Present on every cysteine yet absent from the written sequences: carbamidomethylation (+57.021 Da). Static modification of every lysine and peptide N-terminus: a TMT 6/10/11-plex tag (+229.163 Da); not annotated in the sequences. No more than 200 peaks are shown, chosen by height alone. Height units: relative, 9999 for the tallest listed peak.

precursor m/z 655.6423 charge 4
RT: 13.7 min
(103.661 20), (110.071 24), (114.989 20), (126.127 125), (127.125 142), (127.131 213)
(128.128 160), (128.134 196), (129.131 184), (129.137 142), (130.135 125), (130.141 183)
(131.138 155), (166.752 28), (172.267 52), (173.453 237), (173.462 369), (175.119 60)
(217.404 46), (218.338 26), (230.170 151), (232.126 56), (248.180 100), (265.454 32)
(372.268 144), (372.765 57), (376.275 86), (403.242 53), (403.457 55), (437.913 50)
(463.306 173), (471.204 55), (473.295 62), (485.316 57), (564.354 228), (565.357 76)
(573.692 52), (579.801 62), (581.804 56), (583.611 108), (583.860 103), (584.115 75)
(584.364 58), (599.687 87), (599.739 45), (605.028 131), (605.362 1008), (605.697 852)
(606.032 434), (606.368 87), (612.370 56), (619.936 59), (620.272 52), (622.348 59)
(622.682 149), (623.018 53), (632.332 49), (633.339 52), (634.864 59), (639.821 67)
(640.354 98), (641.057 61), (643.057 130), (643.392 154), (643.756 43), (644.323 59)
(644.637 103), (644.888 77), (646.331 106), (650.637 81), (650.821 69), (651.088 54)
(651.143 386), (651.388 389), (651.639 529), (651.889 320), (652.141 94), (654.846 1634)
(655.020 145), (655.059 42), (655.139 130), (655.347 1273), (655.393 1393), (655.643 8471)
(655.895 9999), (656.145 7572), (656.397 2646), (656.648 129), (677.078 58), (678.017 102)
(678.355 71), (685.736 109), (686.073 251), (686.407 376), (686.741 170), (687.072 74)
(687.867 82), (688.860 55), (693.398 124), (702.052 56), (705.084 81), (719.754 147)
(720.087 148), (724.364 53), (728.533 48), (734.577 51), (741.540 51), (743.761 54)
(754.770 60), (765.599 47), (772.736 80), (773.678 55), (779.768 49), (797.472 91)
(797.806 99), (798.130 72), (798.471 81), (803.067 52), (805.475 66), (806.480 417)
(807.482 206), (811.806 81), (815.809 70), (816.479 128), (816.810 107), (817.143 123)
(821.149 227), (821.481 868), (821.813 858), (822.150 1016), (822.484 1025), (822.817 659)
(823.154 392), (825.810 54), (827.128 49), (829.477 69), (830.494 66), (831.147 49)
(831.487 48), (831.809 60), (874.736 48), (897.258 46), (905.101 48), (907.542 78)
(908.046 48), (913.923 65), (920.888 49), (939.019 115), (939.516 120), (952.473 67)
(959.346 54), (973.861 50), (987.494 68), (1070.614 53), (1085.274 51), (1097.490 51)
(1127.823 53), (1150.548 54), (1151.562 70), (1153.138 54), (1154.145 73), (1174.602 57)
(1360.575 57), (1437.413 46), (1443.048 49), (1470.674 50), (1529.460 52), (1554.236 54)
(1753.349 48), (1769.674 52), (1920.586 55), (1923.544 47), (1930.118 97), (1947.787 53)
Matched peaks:
376.28 → y(1) +K
463.31 → y(2) +S
564.35 → y(3) +T
693.40 → y(4) +E
806.48 → y(5) +L
939.02 → y(13) 2+
372.27 → b(2) 2+ +KR
485.32 → b(4) 2+ +PE
907.54 → b(10) 2+
605.36 → b(10) 3+
643.06 → b(11) 3+ +L
686.07 → b(12) 3+ +E
719.75 → b(13) 3+ +T
1070.61 → b(13)-NH3 2+
651.14 → precursor-H2O 4+
651.39 → precursor-NH3 4+
655.64 → precursor 4+
230.17 → whole tag
126.13 → reporter ion
127.13 → reporter ion
127.13 → reporter ion
128.13 → reporter ion
128.13 → reporter ion
129.13 → reporter ion
129.14 → reporter ion
130.14 → reporter ion
130.14 → reporter ion
131.14 → reporter ion
565.36 → y(3) iso1
605.70 → b(10) 3+ iso1
606.03 → b(10) 3+ iso2
606.37 → b(10) 3+ iso3
643.39 → b(11) 3+ iso1
651.64 → precursor-NH3 4+ iso1
651.89 → precursor-NH3 4+ iso2
652.14 → precursor-NH3 4+ iso3
655.90 → precursor 4+ iso1
656.15 → precursor 4+ iso2
656.40 → precursor 4+ iso3
686.41 → b(12) 3+ iso1
686.74 → b(12) 3+ iso2
687.07 → b(12) 3+ iso3
720.09 → b(13) 3+ iso1
807.48 → y(5) iso1
908.05 → b(10) 2+ iso1
939.52 → y(13) 2+ iso1
First choice: KRPETKPSSDLETSK
P(correct): 98%
Lower-ranked matches: none found
Mods: only the fixed ones | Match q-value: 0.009 | From protein: Protein FAM114A2 (FAM114A2, Q9NRY5) | Protein's organism: Homo sapiens

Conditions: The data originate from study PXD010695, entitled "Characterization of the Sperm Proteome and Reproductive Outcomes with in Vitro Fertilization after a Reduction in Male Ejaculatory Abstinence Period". Taxon: Homo sapiens. Sample details: material: sperm from semen; clinical group: normal. Digest: trypsin. Acquired on Orbitrap Fusion with HCD.